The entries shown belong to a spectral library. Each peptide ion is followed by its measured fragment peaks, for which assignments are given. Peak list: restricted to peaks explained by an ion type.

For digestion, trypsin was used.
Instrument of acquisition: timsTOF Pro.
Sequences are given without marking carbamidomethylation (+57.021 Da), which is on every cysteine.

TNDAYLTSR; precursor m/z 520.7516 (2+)
peak(216.097, 8.12) <b2>
peak(313.114, 4.93) <b3-H2O>
peak(314.098, 22.68) <b3-NH3>
peak(331.128, 6.37) <b3>
peak(347.181, 3.19) <y6-NH3(2+)>
peak(363.199, 18.02) <y3>
peak(385.135, 5.87) <b4-NH3>
peak(476.277, 48.88) <y4>
peak(548.190, 13.57) <b5-NH3>
peak(639.347, 94.38) <y5>
peak(693.350, 5.72) <y6-NH3>
peak(825.403, 100.00) <y7>
peak(922.422, 7.49) <y8-NH3>
peak(939.435, 23.25) <y8>
Confidence in the match: 0.99

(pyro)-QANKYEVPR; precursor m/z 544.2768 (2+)
peak(272.170, 9.22) <y2>
peak(371.234, 10.31) <y3>
peak(425.211, 8.22) <b4>
peak(500.288, 4.36) <y4>
peak(535.770, 10.82) <parent-NH3(2+)>
peak(588.282, 10.19) <b5>
peak(645.334, 7.59) <y5-H2O>
peak(663.347, 91.06) <y5>
peak(717.327, 22.68) <b6>
peak(816.390, 10.79) <b7>
peak(976.508, 10.74) <y8>
peak(1087.562, 100.00) <parent>
Confidence in the match: 0.98